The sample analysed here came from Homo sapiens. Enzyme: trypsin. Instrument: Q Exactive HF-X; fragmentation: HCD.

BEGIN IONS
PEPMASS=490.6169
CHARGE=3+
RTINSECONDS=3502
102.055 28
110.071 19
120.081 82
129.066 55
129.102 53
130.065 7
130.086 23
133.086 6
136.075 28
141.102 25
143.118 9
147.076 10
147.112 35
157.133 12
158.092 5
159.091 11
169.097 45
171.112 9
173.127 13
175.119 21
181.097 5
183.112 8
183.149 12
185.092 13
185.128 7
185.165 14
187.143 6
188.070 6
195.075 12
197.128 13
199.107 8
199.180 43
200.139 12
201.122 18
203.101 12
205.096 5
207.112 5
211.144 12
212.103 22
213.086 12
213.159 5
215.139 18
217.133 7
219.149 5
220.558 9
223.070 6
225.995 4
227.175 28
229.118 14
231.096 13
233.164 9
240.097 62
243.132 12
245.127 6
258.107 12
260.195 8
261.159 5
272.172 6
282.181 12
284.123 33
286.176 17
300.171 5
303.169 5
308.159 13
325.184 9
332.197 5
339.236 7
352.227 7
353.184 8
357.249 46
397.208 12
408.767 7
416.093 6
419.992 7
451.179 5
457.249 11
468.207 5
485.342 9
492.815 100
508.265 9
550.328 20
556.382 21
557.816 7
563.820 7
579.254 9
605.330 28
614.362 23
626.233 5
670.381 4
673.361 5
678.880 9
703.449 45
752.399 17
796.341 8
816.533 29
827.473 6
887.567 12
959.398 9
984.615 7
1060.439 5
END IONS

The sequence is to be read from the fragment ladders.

The 3+ precursor ion, m/z 490.6169, has neutral mass 1468.829 Da.

y series, read from the C-terminus, beginning at water plus a proton (19.018):
y1 147.112: +128.094 = K
y2 260.195: +113.083 = L/I
y3 357.249: +97.054 = P
y4 485.342: +128.093 = K
y5 556.382: +71.040 = A
y6 703.449: +147.067 = F
y7 816.533: +113.084 = L/I
y8 887.567: +71.034 = A
y9 984.615: +97.048 = P
Last y ion to MH+: 485.22 = a gap that this step does not resolve

So far the sequence reads <485.22>PALFAKPLK, with masses in place of the unread parts. I and L are not distinguished.

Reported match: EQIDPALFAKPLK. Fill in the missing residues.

EQID accounts for the 485.22 gap (calc. 485.212).
Peptide mass: 1468.829 Da (calculated).

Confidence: 0.99
Assigned peaks:
147.11  y_1
260.20  y_2
357.25  y_3
485.34  y_4
556.38  y_5
703.45  y_6
352.23  y_6(2+)
816.53  y_7
408.77  y_7(2+)
887.57  y_8
984.62  y_9
492.82  y_9(2+)
550.33  y_10(2+)
258.11  b_2
129.10  y_1-H2O
130.09  y_1-NH3
339.24  y_3-H2O
240.10  b_2-H2O
353.18  b_3-H2O
468.21  b_4-H2O
102.06  a_1
282.18  PAL internal
284.12  DPA internal
332.20  ALF internal
397.21  IDPA internal
120.08  immonium F